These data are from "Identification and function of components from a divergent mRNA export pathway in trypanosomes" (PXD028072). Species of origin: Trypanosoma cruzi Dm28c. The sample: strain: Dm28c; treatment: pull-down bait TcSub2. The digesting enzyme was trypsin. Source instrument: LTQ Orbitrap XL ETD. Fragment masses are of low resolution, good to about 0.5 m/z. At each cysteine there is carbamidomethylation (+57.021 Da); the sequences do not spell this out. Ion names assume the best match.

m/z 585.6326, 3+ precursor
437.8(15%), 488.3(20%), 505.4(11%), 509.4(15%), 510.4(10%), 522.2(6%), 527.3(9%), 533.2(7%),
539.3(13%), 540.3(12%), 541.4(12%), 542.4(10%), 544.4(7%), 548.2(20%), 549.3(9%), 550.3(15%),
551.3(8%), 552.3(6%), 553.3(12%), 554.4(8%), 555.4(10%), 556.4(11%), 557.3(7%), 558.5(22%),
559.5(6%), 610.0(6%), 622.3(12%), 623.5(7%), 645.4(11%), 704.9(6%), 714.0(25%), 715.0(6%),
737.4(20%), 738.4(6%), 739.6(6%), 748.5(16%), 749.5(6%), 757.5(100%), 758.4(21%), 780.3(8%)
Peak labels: 622.3 -> y6 | 737.4 -> y7 | 437.8 -> y8 2+ | 488.3 -> y9 2+ | 610.0 -> y11 2+ | 645.4 -> y12 2+ | 714.0 -> y13 2+ | 757.5 -> y14 2+ | 780.3 -> b7 | 738.4 -> y7 iso1
Candidate sequences:
  LKSHANETHDIFGTGK, 99%
Mods: none
Formula: C76H119N23O25
Calculated monoisotopic mass: 1753.8747 Da
Cleavages seen: 8 of 15
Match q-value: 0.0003
Measured neutral mass: 1753.876 Da